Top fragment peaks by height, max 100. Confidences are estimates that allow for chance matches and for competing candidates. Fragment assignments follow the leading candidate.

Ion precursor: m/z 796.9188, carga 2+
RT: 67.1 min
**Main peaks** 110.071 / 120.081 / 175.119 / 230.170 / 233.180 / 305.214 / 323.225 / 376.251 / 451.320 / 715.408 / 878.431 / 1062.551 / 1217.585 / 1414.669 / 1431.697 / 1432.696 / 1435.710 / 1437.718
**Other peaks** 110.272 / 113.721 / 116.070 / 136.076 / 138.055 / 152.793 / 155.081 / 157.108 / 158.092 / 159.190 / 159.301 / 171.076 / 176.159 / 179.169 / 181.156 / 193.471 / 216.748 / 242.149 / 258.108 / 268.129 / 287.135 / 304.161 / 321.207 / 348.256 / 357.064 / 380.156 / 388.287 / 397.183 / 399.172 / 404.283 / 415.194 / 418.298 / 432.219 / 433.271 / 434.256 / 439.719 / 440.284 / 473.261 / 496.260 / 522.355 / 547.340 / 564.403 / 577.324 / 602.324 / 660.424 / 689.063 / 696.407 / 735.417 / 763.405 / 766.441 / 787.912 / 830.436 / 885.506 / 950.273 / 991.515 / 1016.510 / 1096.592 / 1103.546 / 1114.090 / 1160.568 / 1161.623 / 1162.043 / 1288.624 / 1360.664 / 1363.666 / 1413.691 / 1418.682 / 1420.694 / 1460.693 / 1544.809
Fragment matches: {"y1": 175.119, "y2": 304.161, "y3": 432.219, "y5": 602.324, "y6": 715.408, "y7": 830.436, "y8": 1016.510, "y9": 1103.546, "y10": 1160.568, "y11": 1217.585, "b1": 376.251, "b2": 433.271, "b4": 577.324, "b5": 763.405, "b6": 878.431, "b7": 991.515, "b8": 1062.551, "b9": 1161.623, "y1-H2O": 157.108, "y1-NH3": 158.092, "y2-NH3": 287.135, "y3-NH3": 415.194, "a1": 348.256, "prec-H2O^2": 787.912, "tag ion": 305.214}
Matches:
  [TMTpro]-AGGSWDLAVQER	very strong
Chemical formula: C63[13C]7H110N18[15N]2O22
Bonds covered: 11 of 11
Source protein: Carboxypeptidase N subunit 2 (CPN2, P22792)
Order not fixed by the main ion series: none

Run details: Sample: Homo sapiens. Peptides were generated by digestion with trypsin. Acquisition: HCD on Orbitrap Exploris 480.